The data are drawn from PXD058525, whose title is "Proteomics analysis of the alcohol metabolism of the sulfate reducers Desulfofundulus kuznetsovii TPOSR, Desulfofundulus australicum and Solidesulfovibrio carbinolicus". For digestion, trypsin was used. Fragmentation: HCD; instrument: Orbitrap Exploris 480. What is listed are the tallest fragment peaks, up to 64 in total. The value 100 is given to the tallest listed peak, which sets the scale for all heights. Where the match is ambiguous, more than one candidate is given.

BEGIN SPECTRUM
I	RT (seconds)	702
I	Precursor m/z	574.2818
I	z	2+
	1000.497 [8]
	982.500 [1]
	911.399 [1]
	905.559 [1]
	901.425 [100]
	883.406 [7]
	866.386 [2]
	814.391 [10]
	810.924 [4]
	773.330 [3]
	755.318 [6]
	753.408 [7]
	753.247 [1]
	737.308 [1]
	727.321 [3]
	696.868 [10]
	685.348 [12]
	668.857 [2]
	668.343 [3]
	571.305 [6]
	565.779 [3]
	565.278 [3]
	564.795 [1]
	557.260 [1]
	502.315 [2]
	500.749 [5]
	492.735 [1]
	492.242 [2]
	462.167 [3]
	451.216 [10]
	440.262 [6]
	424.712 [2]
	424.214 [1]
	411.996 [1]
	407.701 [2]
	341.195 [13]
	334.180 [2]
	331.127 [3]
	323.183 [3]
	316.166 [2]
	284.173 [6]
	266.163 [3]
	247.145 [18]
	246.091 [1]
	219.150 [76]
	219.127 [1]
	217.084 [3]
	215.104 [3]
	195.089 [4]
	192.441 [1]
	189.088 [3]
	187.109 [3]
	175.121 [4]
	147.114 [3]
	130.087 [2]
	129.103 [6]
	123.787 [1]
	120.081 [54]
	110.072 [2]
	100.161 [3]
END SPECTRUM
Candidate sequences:
1. FVSENMVGHK, 0.90
Modified residues: none
Chemical formula: C50H78N14O15S
Calculated monoisotopic mass: 1146.5492 Da
Precursor mass error: -0.1 ppm
Share of listed intensity explained: 84%
Protein match: Small ribosomal subunit protein uS19 (rpsS, A0A4P6I3I0)
Residues: 61-70
Specificity: one end was not made by the enzyme
What each peak is: y8 at 901.425 | a2 at 219.150 | immonium F at 120.081 | b2 at 247.145 | y3 at 341.195 | y6 at 685.348 | y8++ at 451.216 | y7 at 814.391 | y9 at 1000.497 | y8-H2O at 883.406 | y1-H2O at 129.103 | y2 at 284.173 | y4 at 440.262 | y5 at 571.305 | y9++ at 500.749 | int(GH) at 195.089 | int(SE) at 217.084 | y2-H2O at 266.163 | y3-H2O at 323.183 | int(VS) at 187.109 | int(SEN) at 331.127 | prec-NH3++ at 565.779 | int(SENM) at 462.167 | y1 at 147.114 | prec-H2O++ at 565.278 | int(SE-CO) at 189.088 | b3-H2O at 316.166 | immonium H at 110.072 | y7++ at 407.701 | b3 at 334.180 | y1-NH3 at 130.087 | y9-NH3++ at 492.242 | int(NM) at 246.091